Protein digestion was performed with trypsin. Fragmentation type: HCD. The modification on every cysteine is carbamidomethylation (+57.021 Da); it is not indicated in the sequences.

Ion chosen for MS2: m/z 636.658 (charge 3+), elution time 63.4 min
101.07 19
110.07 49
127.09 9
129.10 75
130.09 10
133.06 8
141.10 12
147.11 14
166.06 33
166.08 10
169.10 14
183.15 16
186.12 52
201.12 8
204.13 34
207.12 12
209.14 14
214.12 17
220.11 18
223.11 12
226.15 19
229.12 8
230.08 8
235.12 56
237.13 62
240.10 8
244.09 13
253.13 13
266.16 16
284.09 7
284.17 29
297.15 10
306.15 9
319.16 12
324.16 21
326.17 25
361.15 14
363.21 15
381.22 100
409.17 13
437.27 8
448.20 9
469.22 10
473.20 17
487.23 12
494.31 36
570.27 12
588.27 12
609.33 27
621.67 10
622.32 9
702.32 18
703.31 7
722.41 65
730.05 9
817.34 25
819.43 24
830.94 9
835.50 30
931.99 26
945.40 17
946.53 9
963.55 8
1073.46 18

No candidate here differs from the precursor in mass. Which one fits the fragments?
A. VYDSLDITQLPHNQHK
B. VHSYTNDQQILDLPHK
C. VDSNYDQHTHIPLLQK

B (VHSYTNDQQILDLPHK). In terms of matched b and y ions, the counts are 2 for A, 16 for B and 1 for C.

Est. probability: 99%
Fragment annotation: y3 (381.22), y1-H2O (129.10), y6 (722.41), b2 (237.13), internal PH (235.12), H immonium (110.07), y4 (494.31), y7 (835.50), y2 (284.17), y5 (609.33), internal DLP (326.17), b7 (817.34), b3 (324.16), Q immonium (101.07), b6 (702.32), b9 (1073.46), b8^2 (473.20), b8 (945.40), y2-H2O (266.16), y3-H2O (363.21), a2 (209.14), y1 (147.11), internal DQ (244.09), b5-H2O (570.27), b5 (588.27), internal PH-CO (207.12), b4 (487.23), y1-NH3 (130.09), b4-H2O (469.22), y8-NH3 (946.53), b3-H2O (306.15), internal LD (229.12), internal LD-CO (201.12), internal ND (230.08)